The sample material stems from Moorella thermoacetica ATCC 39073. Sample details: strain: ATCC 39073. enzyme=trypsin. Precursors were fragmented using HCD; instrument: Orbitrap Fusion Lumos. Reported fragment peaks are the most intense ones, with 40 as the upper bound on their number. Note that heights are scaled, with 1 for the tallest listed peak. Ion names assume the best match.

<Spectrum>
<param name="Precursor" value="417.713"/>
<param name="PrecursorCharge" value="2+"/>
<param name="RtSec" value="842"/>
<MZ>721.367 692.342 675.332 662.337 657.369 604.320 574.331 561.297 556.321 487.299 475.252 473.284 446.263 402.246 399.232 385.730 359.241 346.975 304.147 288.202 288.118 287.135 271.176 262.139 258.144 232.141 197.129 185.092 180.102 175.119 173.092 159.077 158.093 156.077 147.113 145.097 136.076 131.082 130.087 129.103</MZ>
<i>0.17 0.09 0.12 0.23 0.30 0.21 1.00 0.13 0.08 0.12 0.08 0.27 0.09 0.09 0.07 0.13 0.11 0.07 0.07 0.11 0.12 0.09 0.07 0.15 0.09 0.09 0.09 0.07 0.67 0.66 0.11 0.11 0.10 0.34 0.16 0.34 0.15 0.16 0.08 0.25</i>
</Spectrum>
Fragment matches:
147.11 y1
262.14 y2
446.26 y4
662.34 y6
173.09 b2
129.10 y1-H2O
130.09 y1-NH3
145.10 a2
Likeliest peptide: TATDALDK, 0.99
Explained intensity: 19%; Bond coverage: 4 of 7; Observed mass: 833.411 Da
Likely interfering peptide: LM(ox)SQALR, 2+, precursor 417.73. Ions: y1 175.12, y2 288.20, y3 359.24, y4 487.30, y5 574.33, y6 721.37